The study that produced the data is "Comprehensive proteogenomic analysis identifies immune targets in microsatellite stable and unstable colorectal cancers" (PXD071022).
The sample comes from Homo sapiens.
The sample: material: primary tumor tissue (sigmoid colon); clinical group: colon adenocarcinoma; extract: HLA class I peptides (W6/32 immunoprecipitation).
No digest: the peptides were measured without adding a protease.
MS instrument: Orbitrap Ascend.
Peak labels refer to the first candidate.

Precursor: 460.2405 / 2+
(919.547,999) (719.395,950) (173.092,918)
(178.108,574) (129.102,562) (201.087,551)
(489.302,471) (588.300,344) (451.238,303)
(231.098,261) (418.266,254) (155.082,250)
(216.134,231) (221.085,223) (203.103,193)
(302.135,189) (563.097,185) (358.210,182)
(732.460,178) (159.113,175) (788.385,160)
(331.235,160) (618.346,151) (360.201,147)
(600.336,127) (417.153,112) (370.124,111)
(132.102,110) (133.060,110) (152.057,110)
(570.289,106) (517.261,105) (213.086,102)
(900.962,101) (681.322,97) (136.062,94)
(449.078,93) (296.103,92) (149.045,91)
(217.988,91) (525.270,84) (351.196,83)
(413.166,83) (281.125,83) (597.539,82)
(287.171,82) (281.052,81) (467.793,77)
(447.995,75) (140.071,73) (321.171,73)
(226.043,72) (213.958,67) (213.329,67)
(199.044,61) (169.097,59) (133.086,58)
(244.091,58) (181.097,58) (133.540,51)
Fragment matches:
| m/z | ion |
|---|---|
| 132.102 | y1 |
| 331.235 | y3 |
| 418.266 | y4 |
| 489.302 | y5 |
| 618.346 | y6 |
| 719.395 | y7 |
| 360.201 | y7^2 |
| 201.087 | b2 |
| 302.135 | b3 |
| 788.385 | b8 |
| 600.336 | y6-H2O |
| 351.196 | y7-H2O^2 |
| 413.166 | b4-H2O |
| 173.092 | a2 |
| 451.238 | prec-H2O^2 |
| 287.171 | internal ASK |
| 358.210 | internal ASKA |
Peptide: AETEASKAI - high
Modified residues: none | Chemical formula: C38H66N10O16 | Theoretical neutral mass: 918.4658 Da | Precursor error: +0.7 ppm | Intensity explained: 42% | Protein match: Protein unc-45 homolog A (UNC45A, Q9H3U1) | Species: Homo sapiens | Measured neutral mass: 918.466 Da | Order not shown by the fragments: A1-E2, K7-A8